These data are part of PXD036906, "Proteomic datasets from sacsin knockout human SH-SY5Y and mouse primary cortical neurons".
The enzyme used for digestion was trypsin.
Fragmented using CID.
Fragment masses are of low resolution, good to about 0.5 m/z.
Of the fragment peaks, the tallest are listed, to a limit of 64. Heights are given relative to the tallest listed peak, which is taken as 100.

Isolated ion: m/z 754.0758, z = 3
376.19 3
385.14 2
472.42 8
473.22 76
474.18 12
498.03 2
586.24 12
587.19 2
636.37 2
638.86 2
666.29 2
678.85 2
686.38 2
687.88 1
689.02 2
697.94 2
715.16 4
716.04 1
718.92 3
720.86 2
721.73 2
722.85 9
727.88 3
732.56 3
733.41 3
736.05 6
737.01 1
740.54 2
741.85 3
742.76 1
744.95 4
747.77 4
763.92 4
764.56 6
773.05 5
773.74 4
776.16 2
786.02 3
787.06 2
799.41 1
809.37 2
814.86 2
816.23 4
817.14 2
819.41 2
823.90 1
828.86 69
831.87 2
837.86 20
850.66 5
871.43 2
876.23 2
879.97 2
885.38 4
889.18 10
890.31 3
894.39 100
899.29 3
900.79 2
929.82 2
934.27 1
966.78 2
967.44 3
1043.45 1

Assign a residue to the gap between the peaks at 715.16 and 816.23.
Peak-to-peak difference 101.07; matches threonine (T), residue mass 101.05.

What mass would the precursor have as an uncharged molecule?
2259.206 Da [(m/z − 1.00728) × 3].

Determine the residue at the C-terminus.
K, that is, lysine.

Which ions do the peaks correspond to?
y1 (376.19) | y2 (473.22) | y2 M+1 (474.18) | y3 (586.24) | y3 M+1 (587.19) | b11(2+) (666.29) | b5 (689.02) | y4 (715.16) | y4 M+1 (716.04) | b12(2+) (722.85) | y5 (816.23) | y5 M+1 (817.14) | b14-H2O(2+) (828.86) | b14(2+) (837.86) | b7 (889.18) | b7 M+1 (890.31) | b15(2+) (894.39)

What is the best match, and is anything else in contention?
{"[TMT6plex]-SEDGASLPVMDLTELPK[TMT6plex]": "almost certain, 99%"}

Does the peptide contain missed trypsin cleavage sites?
Count: 0.

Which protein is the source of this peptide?
BRCA1-associated protein (Brap, Q99MP8), residues 246 to 262.